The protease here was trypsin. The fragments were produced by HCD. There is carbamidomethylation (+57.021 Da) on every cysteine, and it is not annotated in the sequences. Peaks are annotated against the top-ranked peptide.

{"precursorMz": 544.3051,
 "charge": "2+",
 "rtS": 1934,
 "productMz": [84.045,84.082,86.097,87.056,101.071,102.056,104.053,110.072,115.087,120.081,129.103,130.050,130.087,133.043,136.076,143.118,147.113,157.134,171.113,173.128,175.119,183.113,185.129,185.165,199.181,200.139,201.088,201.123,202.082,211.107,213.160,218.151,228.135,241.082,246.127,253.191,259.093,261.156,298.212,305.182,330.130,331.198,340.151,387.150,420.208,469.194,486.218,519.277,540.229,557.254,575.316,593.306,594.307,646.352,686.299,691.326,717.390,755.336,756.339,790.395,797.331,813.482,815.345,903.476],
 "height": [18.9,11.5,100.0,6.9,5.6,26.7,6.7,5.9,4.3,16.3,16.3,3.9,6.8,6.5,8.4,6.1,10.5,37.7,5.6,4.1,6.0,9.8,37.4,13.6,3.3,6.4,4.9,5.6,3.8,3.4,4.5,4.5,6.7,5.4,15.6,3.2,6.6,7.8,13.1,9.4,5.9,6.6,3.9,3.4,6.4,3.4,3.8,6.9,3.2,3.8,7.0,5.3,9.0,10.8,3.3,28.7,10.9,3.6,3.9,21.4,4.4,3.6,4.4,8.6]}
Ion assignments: 84.08 Imm-K-17; 86.10 Imm-L/I; 129.10 y_1-18; 130.09 y_1-17; 147.11 y_1; 157.13 a_2; 185.13 b_2; 185.17 internal-LV-28; 200.14 y_2-18; 201.12 y_2-17; 213.16 internal-LV; 218.15 y_2; 298.21 b_3; 305.18 y_3; 330.13 internal-DVD; 387.15 internal-GDVD; 420.21 y_4; 519.28 y_5; 691.33 y_7; 790.40 y_8; 903.48 y_9
Ranking:
  ALLVGDVDSAK (0.99)
Modifications: none
Elemental formula: C47H82N12O17
Explained intensity: 55%
Backbone bonds with an ion: 8 of 10
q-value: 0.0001
Order taken from the database: A1-L2, G5-D6